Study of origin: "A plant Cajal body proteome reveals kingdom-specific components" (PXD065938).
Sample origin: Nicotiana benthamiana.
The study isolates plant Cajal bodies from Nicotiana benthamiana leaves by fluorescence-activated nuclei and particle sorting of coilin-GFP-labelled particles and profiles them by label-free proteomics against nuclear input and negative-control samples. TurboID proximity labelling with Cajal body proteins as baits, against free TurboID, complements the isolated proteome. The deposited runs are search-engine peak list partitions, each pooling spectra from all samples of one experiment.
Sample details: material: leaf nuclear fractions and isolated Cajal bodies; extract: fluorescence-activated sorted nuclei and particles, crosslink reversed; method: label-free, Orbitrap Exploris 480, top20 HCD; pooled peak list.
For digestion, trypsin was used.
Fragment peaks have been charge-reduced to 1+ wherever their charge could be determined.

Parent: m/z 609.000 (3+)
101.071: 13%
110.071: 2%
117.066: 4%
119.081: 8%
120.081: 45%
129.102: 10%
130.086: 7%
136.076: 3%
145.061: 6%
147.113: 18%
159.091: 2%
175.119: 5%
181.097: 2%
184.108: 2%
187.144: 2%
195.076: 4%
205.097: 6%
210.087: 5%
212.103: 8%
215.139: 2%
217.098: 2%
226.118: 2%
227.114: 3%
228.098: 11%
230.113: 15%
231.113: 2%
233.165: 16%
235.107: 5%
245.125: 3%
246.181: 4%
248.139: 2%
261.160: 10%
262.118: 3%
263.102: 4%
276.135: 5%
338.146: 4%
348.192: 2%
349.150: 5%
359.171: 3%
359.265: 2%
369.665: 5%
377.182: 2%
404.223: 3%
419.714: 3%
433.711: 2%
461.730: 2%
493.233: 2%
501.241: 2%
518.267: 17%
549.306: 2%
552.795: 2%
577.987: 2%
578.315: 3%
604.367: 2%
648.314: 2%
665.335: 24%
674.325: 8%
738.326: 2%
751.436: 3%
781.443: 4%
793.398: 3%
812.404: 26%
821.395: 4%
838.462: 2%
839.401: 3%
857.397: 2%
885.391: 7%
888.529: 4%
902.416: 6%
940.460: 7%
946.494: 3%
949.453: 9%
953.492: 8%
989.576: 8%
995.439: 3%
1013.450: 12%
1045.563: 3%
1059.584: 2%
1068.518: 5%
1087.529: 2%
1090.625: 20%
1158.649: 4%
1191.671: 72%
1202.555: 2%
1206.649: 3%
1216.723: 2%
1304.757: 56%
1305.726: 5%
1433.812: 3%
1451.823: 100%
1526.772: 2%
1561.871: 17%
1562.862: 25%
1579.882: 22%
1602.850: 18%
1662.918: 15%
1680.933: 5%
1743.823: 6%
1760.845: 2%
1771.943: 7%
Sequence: GSTQFITTTFRPELVK
Probability: 99%
Modifications: none
Elemental formula: C83H133N21O25
Monoisotopic mass: 1823.9781 Da
Bonds covered: 11 of 15
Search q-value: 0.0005
Neutral mass: 1823.978 Da
Order taken from the database: G1-S2, F10-E13
Annotated peaks: {"Q immonium": 101.071, "a2": 117.066, "F immonium": 120.081, "y1-H2O": 129.102, "y1-NH3": 130.086, "b2": 145.061, "y1": 147.113, "internal IT-CO": 187.144, "internal TQ-H2O": 212.103, "internal IT": 215.139, "b3-H2O": 228.098, "internal TQ": 230.113, "internal FI-CO": 233.165, "y2": 246.181, "internal QF-CO": 248.139, "internal FI": 261.160, "internal QF": 276.135, "internal TQF-H2O": 359.171, "y3": 359.265, "internal TQF": 377.182, "y13-H2O++": 781.443, "y7": 888.529, "y8": 989.576, "y9": 1090.625, "y10": 1191.671, "y11": 1304.757, "y12-H2O": 1433.812, "y12": 1451.823, "y13-H2O": 1561.871, "y13-NH3": 1562.862, "y13": 1579.882, "y14-H2O": 1662.918, "y14": 1680.933}